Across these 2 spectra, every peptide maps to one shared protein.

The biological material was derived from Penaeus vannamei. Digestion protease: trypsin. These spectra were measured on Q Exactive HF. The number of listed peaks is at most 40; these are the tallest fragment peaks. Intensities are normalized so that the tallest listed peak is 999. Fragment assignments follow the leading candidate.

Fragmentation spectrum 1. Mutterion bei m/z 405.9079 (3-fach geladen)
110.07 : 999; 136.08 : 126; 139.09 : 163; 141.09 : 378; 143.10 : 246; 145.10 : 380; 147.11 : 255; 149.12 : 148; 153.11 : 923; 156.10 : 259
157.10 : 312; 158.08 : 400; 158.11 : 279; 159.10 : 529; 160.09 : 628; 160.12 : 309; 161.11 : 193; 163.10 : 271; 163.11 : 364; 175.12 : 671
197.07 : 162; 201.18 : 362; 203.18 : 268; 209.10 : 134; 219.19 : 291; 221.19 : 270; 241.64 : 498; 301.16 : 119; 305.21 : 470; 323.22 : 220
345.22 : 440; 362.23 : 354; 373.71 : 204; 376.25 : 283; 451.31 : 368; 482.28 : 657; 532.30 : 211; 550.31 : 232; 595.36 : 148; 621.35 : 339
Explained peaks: 110.07 (imm. H), 175.12 (y1+), 241.64 (y4++), 345.22 (y3+), 376.25 (b1+), 482.28 (y4+), 532.30 (b3-H2O+), 550.31 (b3+), 595.36 (y5+), 621.35 (b4+)
Interpretation: [iTRAQ8plex]-ASSAIHAVR [0.99]

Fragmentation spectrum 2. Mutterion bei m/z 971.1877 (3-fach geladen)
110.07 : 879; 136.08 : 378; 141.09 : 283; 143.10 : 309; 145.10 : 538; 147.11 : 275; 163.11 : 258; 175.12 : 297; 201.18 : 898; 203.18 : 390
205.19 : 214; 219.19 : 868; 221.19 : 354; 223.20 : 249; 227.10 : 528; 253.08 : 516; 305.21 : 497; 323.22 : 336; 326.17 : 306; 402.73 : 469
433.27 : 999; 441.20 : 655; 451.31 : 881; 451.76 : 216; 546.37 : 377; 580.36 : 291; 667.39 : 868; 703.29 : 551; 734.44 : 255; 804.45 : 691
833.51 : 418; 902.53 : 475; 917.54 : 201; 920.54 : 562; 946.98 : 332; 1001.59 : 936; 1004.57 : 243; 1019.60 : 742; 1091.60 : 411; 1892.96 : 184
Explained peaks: 110.07 (imm. H), 227.10 (int PE), 326.17 (int VPE), 402.73 (y4++), 433.27 (b1+), 441.20 (int PEVD), 451.31 (y1+), 580.36 (y2+), 667.39 (y3+), 703.29 (int PEVDFD), 734.44 (b4+), 804.45 (y4+), 833.51 (b5+), 902.53 (b6-H2O+), 917.54 (y5+), 920.54 (b6+), 946.98 (y14++), 1001.59 (b7-H2O+), 1004.57 (y6+), 1019.60 (b7+), 1091.60 (y7+), 1892.96 (y14+)
Interpretation: [iTRAQ8plex]-QISTVSVPEVDFDVSSLHSEK[iTRAQ8plex] [0.99]

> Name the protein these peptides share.
Gelsolin (C7M84_011321, A0A3R7MUZ7).

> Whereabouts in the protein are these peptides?
QISTVSVPEVDFDVSSLHSEK (357-377), ASSAIHAVR (457-465).

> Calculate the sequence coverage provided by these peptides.
30 of the 730 residues, or 4%.